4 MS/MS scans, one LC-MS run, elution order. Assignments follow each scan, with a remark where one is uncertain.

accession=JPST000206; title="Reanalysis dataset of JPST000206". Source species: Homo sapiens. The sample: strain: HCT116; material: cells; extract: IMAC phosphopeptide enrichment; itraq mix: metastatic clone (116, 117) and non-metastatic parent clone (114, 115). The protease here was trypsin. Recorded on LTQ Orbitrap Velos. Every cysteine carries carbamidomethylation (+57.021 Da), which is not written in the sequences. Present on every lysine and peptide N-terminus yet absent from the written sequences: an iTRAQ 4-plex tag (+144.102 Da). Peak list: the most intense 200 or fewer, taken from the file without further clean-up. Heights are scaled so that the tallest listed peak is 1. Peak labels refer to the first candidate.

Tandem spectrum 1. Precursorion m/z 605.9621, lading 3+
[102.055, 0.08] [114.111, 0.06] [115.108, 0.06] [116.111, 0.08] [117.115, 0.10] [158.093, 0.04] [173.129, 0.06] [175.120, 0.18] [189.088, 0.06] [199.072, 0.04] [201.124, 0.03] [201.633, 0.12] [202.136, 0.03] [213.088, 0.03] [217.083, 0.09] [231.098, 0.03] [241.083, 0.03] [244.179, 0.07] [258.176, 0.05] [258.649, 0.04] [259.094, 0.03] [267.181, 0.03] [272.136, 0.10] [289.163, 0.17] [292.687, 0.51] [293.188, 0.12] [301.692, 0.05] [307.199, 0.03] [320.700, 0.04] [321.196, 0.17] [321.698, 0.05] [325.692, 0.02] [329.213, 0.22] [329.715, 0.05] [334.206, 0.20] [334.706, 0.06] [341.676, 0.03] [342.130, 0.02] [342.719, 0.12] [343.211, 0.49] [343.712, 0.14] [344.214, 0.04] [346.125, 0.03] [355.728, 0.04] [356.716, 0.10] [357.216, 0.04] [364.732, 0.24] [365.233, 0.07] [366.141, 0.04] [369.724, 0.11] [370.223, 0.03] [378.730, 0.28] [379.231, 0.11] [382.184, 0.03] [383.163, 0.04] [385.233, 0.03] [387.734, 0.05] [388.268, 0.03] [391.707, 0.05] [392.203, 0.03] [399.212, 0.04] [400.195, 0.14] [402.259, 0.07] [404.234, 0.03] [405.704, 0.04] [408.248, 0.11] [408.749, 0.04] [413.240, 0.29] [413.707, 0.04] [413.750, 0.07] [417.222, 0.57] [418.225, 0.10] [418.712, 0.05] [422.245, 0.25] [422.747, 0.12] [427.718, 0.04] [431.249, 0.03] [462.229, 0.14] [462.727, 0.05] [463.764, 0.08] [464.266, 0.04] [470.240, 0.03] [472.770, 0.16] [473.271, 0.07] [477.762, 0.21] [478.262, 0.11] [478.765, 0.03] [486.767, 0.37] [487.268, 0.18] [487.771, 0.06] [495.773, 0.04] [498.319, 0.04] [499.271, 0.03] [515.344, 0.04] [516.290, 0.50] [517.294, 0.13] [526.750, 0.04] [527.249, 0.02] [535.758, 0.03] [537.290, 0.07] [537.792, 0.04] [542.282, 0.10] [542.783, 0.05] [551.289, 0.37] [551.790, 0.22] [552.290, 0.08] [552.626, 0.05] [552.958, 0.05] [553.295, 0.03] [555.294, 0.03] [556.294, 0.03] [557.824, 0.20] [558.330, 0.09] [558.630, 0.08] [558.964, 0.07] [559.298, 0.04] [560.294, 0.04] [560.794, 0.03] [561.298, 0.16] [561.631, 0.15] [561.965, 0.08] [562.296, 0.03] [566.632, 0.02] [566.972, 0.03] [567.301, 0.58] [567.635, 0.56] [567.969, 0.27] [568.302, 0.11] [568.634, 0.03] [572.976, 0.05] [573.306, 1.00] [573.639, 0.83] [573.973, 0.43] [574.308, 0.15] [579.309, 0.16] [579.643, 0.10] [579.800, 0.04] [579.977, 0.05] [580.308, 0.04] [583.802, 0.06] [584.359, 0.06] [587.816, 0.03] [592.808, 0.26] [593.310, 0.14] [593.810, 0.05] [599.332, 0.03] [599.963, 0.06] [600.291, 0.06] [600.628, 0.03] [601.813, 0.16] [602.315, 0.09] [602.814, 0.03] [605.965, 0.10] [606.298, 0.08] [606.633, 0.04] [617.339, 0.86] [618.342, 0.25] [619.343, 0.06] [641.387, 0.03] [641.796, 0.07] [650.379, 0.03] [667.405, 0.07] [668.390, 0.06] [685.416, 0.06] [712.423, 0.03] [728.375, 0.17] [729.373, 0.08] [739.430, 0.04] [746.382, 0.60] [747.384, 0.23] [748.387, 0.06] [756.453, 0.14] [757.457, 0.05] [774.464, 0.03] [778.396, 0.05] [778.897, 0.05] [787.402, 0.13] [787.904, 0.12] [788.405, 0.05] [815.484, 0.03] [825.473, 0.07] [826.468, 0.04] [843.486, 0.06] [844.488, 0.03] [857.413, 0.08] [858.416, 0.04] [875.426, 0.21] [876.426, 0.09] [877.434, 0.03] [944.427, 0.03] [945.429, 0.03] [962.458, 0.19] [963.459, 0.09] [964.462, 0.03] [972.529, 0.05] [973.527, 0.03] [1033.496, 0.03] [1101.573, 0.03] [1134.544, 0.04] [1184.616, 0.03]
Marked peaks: 102.055 is imm. E, 114.111 is reporter, 115.108 is reporter, 116.111 is reporter, 117.115 is reporter, 158.093 is y1-NH3, 173.129 is internal TV-CO, 175.120 is y1, 189.088 is internal SE-CO, 199.072 is internal SE-H2O, 201.124 is internal TV, 201.633 is b2^2+, 202.136 is b2^2+ isotope, 213.088 is internal ET-H2O, 217.083 is internal SE, 231.098 is internal ET, 241.083 is internal EE-H2O, 258.176 is b3^2+, 258.649 is y4^2+, 259.094 is internal EE, 272.136 is y2-NH3, 289.163 is y2, 292.687 is b4-H3PO4^2+, 293.188 is b4-H3PO4^2+ isotope, 341.676 is b4^2+, 343.211 is b5-H3PO4^2+, 343.712 is b5-H3PO4^2+ isotope, 344.214 is b5-H3PO4^2+ 2nd isotope, 346.125 is internal SEE, 378.730 is b6-H3PO4^2+, 379.231 is b6-H3PO4^2+ isotope, 385.233 is b2-NH3, 392.203 is b5^2+, 399.212 is y3-H2O, 400.195 is y3-NH3, 402.259 is b2, 417.222 is y3, 418.225 is y3 isotope, 418.712 is b6-H2O^2+, 422.245 is b7-H3PO4^2+, 422.747 is b7-H3PO4^2+ isotope, 427.718 is b6^2+, 462.229 is b7-H2O^2+, 462.727 is b7-H2O^2+ isotope, 486.767 is b8-H3PO4^2+, 487.268 is b8-H3PO4^2+ isotope, 487.771 is b8-H3PO4^2+ 2nd isotope, 498.319 is b3-NH3, 515.344 is b3, 516.290 is y4, 517.294 is y4 isotope, 526.750 is b8-H2O^2+, 527.249 is b8-H2O^2+ isotope, 535.758 is b8^2+, 551.289 is b9-H3PO4^2+, 551.790 is b9-H3PO4^2+ isotope, 552.290 is b9-H3PO4^2+ 2nd isotope, 573.306 is precursor-H3PO4^3+, 573.639 is precursor-H3PO4^3+ isotope, 573.973 is precursor-H3PO4^3+ 2nd isotope, 574.308 is precursor-H3PO4^3+ 3rd isotope, 599.332 is y5-H2O, 599.963 is precursor-H2O^3+, 600.291 is precursor-H2O^3+ isotope, 600.628 is precursor-H2O^3+ 2nd isotope, 601.813 is b10-H3PO4^2+, 602.315 is b10-H3PO4^2+ isotope, 602.814 is b10-H3PO4^2+ 2nd isotope, 605.965 is precursor^3+, 606.298 is precursor^3+ isotope, 606.633 is precursor^3+ 2nd isotope, 617.339 is y5, 618.342 is y5 isotope, 619.343 is y5 2nd isotope, 641.796 is b10-H2O^2+, 685.416 is b5-H3PO4, 728.375 is y6-H2O, 729.373 is y6-H2O isotope, 746.382 is y6, 747.384 is y6 isotope, 748.387 is y6 2nd isotope, 756.453 is b6-H3PO4, 757.457 is b6-H3PO4 isotope, 843.486 is b7-H3PO4, 844.488 is b7-H3PO4 isotope, 857.413 is y7-H2O, 858.416 is y7-H2O isotope, 875.426 is y7, 876.426 is y7 isotope, 877.434 is y7 2nd isotope, 962.458 is y8, 963.459 is y8 isotope, 964.462 is y8 2nd isotope, 972.529 is b8-H3PO4, 973.527 is b8-H3PO4 isotope, 1033.496 is y9, 1101.573 is b9-H3PO4, 1134.544 is y10
Proposed sequence: TRLS(ph)TASEETVQNR (95%); or TRLST(ph)ASEETVQNR (5%)
Too few site-determining ions to place the modification firmly.
Elemental formula: C67[13C]3H123N23[15N]O30P | Precursor error: -0.0 ppm | Cleavages seen: 12 of 13 | Protein match: WD repeat-containing protein 62 (WDR62, O43379)

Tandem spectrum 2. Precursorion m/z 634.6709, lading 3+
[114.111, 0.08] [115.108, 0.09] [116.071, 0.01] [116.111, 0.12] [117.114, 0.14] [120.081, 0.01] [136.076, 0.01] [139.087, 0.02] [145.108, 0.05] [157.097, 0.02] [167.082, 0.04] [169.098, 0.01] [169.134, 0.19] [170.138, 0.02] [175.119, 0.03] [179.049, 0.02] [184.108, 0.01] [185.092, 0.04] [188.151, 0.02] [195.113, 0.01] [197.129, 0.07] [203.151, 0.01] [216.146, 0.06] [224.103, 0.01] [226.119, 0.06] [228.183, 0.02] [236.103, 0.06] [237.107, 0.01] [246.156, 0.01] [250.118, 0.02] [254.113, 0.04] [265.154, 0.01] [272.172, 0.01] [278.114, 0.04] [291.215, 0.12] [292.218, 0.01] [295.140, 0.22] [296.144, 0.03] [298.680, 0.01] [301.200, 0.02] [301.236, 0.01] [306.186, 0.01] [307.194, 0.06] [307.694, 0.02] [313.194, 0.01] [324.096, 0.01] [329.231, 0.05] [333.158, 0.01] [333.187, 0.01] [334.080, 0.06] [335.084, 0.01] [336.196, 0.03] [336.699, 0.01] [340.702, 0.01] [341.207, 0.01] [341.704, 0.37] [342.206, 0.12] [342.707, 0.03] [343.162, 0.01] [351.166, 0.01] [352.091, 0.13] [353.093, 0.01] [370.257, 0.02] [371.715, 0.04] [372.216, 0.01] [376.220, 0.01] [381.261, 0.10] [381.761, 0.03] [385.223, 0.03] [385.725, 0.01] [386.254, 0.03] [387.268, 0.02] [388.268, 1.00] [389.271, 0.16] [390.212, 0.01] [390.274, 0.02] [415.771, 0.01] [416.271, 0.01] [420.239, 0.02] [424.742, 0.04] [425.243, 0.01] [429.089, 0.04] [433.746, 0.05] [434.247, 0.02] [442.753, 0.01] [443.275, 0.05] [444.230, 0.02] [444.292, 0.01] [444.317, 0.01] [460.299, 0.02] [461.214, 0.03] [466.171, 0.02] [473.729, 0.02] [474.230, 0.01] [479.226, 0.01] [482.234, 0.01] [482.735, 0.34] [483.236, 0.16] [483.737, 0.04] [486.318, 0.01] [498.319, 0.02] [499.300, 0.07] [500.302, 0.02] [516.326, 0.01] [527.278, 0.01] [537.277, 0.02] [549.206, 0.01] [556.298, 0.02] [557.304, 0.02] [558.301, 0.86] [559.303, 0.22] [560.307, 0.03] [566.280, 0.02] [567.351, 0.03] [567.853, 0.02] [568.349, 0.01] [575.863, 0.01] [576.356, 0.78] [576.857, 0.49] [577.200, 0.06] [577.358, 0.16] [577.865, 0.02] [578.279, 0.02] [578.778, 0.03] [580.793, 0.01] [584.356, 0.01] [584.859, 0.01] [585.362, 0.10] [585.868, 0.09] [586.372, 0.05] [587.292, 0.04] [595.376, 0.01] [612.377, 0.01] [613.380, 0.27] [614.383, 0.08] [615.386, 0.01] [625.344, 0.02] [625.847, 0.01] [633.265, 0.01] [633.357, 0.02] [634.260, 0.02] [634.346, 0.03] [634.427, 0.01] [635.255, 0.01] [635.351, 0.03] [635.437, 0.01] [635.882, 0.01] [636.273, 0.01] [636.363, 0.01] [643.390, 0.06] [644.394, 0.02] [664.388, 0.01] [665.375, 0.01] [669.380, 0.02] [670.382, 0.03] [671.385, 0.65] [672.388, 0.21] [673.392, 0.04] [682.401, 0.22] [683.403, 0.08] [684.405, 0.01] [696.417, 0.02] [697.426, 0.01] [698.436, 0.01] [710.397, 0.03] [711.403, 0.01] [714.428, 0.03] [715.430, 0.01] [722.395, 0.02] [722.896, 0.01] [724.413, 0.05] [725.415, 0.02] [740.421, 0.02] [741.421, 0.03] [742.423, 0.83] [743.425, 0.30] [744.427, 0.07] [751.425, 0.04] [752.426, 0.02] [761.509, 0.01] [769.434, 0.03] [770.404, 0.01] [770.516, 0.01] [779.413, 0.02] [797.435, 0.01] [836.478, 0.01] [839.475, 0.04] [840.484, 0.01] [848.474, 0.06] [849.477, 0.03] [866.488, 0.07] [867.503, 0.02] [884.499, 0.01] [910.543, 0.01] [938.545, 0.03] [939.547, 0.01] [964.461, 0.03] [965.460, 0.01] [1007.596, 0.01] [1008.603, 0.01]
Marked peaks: 114.111 is reporter, 115.108 is reporter, 116.111 is reporter, 117.114 is reporter, 145.108 is whole tag, 157.097 is internal PS-CO, 167.082 is internal PS-H2O, 169.098 is internal AP, 169.134 is internal PV-CO, 170.138 is internal PV-CO isotope, 185.092 is internal PS, 188.151 is a1, 197.129 is internal PV, 216.146 is b1, 226.119 is internal PQ, 291.215 is y1, 292.218 is y1 isotope, 298.680 is y4-NH3^2+, 301.236 is a2, 307.194 is y4^2+, 307.694 is y4^2+ isotope, 329.231 is b2, 334.080 is internal PSS(ph)-H2O, 335.084 is internal PSS(ph)-H2O isotope, 341.704 is y5-H3PO4^2+, 342.206 is y5-H3PO4^2+ isotope, 342.707 is y5-H3PO4^2+ 2nd isotope, 343.162 is internal LGGD, 352.091 is internal PSS(ph), 353.093 is internal PSS(ph) isotope, 370.257 is y2-H2O, 385.223 is y6-H3PO4^2+, 385.725 is y6-H3PO4^2+ isotope, 386.254 is b3, 388.268 is y2, 389.271 is y2 isotope, 390.274 is y2 2nd isotope, 433.746 is y7-H3PO4^2+, 434.247 is y7-H3PO4^2+ isotope, 443.275 is b4, 473.729 is y7-H2O^2+, 474.230 is y7-H2O^2+ isotope, 482.735 is y7^2+, 483.236 is y7^2+ isotope, 483.737 is y7^2+ 2nd isotope, 498.319 is y3-H2O, 499.300 is y3-NH3, 500.302 is y3-NH3 isotope, 516.326 is y3, 558.301 is b5, 559.303 is b5 isotope, 560.307 is b5 2nd isotope, 577.200 is internal PSS(ph)PQ, 580.793 is y9^2+, 595.376 is y4-H2O, 613.380 is y4, 614.383 is y4 isotope, 615.386 is y4 2nd isotope, 643.390 is a6, 644.394 is a6 isotope, 671.385 is b6, 672.388 is b6 isotope, 673.392 is b6 2nd isotope, 682.401 is y5-H3PO4, 683.403 is y5-H3PO4 isotope, 684.405 is y5-H3PO4 2nd isotope, 714.428 is a7, 715.430 is a7 isotope, 724.413 is b7-H2O, 725.415 is b7-H2O isotope, 742.423 is b7, 743.425 is b7 isotope, 744.427 is b7 2nd isotope, 769.434 is y6-H3PO4, 839.475 is b8, 840.484 is b8 isotope, 866.488 is y7-H3PO4, 867.503 is y7-H3PO4 isotope, 910.543 is a9, 938.545 is b9, 939.547 is b9 isotope, 964.461 is y7, 965.460 is y7 isotope
Proposed sequence: ALGGDLAPVPSS(ph)PQPK (95%); or ALGGDLAPVPS(ph)SPQPK (5%)
Too few site-determining ions to place the modification firmly.
Elemental formula: C76[13C]6H137N20[15N]2O27P | Precursor error: +0.3 ppm | Cleavages seen: 13 of 15 | Protein match: Protein piccolo (PCLO, Q9Y6V0)

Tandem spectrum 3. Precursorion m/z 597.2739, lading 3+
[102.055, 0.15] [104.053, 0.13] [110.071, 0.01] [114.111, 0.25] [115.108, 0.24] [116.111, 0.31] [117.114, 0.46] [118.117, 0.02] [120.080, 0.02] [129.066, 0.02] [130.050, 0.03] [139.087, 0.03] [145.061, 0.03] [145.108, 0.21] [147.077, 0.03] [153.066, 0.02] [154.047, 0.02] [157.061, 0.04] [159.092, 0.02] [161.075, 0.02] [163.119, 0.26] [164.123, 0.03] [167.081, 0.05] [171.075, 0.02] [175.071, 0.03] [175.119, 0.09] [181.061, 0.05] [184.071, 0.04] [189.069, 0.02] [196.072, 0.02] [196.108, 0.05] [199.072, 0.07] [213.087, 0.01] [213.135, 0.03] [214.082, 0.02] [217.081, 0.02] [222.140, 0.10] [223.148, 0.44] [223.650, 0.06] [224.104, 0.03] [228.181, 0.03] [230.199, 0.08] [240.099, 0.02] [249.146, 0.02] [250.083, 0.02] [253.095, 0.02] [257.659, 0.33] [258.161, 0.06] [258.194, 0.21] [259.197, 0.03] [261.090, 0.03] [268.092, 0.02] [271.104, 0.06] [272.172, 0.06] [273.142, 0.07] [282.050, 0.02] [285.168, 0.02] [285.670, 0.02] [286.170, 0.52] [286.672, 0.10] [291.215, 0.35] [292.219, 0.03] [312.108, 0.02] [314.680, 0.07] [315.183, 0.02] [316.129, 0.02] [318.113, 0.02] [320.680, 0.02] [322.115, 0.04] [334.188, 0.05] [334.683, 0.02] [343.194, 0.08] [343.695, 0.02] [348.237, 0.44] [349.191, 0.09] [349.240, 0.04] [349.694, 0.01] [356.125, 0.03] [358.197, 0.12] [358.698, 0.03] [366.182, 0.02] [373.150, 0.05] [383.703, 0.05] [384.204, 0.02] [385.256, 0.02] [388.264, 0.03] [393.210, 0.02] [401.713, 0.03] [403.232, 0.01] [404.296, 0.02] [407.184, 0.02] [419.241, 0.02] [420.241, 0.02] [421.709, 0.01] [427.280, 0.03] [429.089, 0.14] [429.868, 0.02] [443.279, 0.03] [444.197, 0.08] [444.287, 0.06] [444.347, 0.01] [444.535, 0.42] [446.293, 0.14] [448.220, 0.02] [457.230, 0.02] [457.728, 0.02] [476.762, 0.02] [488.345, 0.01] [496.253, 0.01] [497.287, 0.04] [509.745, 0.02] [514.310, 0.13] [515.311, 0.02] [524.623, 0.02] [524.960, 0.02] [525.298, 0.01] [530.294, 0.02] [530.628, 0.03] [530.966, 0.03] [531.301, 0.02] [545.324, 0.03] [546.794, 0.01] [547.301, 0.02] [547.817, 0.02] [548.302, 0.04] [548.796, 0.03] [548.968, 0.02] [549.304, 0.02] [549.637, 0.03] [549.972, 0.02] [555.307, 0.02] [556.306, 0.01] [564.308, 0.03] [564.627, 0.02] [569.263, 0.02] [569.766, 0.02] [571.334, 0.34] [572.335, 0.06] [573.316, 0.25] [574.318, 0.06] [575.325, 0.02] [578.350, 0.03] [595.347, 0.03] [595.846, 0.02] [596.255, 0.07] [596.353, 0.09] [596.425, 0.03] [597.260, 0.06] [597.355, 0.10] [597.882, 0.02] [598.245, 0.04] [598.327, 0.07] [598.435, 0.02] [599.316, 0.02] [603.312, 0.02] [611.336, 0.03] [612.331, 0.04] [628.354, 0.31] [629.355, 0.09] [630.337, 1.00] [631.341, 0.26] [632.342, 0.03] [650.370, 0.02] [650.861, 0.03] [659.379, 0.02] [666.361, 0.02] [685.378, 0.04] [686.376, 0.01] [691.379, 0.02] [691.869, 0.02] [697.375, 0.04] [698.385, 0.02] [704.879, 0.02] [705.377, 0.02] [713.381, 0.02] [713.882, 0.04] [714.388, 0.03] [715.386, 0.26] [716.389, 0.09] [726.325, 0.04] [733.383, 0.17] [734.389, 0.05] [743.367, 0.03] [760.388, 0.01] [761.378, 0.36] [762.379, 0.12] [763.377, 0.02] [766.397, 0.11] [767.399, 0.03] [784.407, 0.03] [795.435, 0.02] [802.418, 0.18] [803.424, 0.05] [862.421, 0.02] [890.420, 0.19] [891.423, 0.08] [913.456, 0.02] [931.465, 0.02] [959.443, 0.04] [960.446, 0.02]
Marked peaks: 102.055 is imm. E, 104.053 is imm. M, 114.111 is reporter, 115.108 is reporter, 116.111 is reporter, 117.114 is reporter, 118.117 is reporter isotope, 145.061 is internal SG, 145.108 is whole tag, 147.077 is internal SS-CO, 157.061 is internal SS-H2O, 159.092 is imm. W, 161.075 is internal GM-CO, 175.071 is internal SS, 189.069 is internal GM, 199.072 is internal ES-H2O, 217.081 is internal ES, 223.148 is y3^2+, 223.650 is y3^2+ isotope, 230.199 is a1, 257.659 is y4-H3PO4^2+, 258.161 is y4-H3PO4^2+ isotope, 258.194 is b1, 259.197 is b1 isotope, 261.090 is internal ME, 282.050 is internal GGS(ph), 286.170 is y5-H3PO4^2+, 286.672 is y5-H3PO4^2+ isotope, 291.215 is y1, 292.219 is y1 isotope, 314.680 is y6-H3PO4^2+, 315.183 is y6-H3PO4^2+ isotope, 316.129 is internal WE, 318.113 is internal EGM, 348.237 is y2, 349.240 is y2 isotope, 358.197 is y7-H3PO4^2+, 358.698 is y7-H3PO4^2+ isotope, 373.150 is internal WEG, 401.713 is y8-H3PO4^2+, 407.184 is y7^2+, 427.280 is y3-H2O, 514.310 is y4-H3PO4, 515.311 is y4-H3PO4 isotope, 545.324 is a3, 555.307 is b3-H2O, 571.334 is y5-H3PO4, 572.335 is y5-H3PO4 isotope, 573.316 is b3, 574.318 is b3 isotope, 575.325 is b3 2nd isotope, 612.331 is b4-H2O, 628.354 is y6-H3PO4, 629.355 is y6-H3PO4 isotope, 630.337 is b4, 631.341 is b4 isotope, 632.342 is b4 2nd isotope, 715.386 is y7-H3PO4, 716.389 is y7-H3PO4 isotope, 726.325 is y6, 733.383 is a5, 734.389 is a5 isotope, 743.367 is b5-H2O, 761.378 is b5, 762.379 is b5 isotope, 763.377 is b5 2nd isotope, 802.418 is y8-H3PO4, 803.424 is y8-H3PO4 isotope, 862.421 is a6, 890.420 is b6, 891.423 is b6 isotope, 931.465 is y9-H3PO4, 959.443 is b7-H2O, 960.446 is b7-H2O isotope
Proposed sequence: IWEGMESSGGS(ph)PGK (99%)
Elemental formula: C68[13C]6H117N18[15N]2O27PS | Precursor error: +0.1 ppm | Cleavages seen: 10 of 13 | Protein match: Pleckstrin homology domain-containing family G member 3 (PLEKHG3, A1L390)

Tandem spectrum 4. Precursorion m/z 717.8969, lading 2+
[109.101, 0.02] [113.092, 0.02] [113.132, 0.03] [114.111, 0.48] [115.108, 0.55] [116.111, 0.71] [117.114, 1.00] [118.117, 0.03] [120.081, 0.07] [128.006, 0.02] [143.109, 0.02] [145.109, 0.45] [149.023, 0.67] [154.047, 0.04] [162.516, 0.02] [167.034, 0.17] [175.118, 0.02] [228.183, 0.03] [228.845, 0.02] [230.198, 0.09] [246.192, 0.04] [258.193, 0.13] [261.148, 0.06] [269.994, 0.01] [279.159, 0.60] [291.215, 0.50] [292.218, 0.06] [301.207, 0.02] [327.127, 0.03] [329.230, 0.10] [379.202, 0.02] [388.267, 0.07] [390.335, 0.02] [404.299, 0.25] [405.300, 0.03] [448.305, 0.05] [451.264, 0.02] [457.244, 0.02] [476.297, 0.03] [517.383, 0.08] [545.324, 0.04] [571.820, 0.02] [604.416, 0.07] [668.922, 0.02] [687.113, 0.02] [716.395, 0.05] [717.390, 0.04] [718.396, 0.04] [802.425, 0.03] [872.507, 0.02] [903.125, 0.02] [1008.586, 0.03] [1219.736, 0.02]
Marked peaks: 114.111 is reporter, 115.108 is reporter, 116.111 is reporter, 117.114 is reporter, 118.117 is reporter isotope, 120.081 is imm. F, 145.109 is whole tag, 230.198 is a1, 258.193 is b1, 291.215 is y1, 292.218 is y1 isotope, 329.230 is b2, 404.299 is y2, 405.300 is y2 isotope, 448.305 is a3, 476.297 is b3, 517.383 is y3, 545.324 is b4-H3PO4, 604.416 is y4, 1008.586 is y8-H3PO4
Proposed sequence: IAFS(ph)STSLLK (70%); or IAFSS(ph)TSLLK (20%); or IAFSST(ph)SLLK (10%)
Too few site-determining ions to place the modification firmly.
Protein match: Acyl-coenzyme A thioesterase 9, mitochondrial (ACOT9, Q9Y305)